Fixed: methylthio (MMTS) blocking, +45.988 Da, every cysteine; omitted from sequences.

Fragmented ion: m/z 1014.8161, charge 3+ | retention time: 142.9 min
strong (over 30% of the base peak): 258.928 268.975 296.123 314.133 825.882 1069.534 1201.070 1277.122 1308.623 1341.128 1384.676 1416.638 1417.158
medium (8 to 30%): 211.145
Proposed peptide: IPSESEFDFNLLRPTM(ox)NNFVNGQSNR
Match probability: 60%
Peak identities: [(1069.534, "y18++"), (1308.623, "y22++"), (1416.638, "y24++"), (825.882, "y14++"), (296.123, "internal-PSE-H2O"), (314.133, "internal-PSE"), (211.145, "b2")]

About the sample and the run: In terms of species, the sample is from Saccharomyces cerevisiae. Sample details: material: whole cell lysate, affinity pulldown eluate; medium: YPD; time: mid-exponential phase. The protease here was trypsin. Instrument = Q Exactive.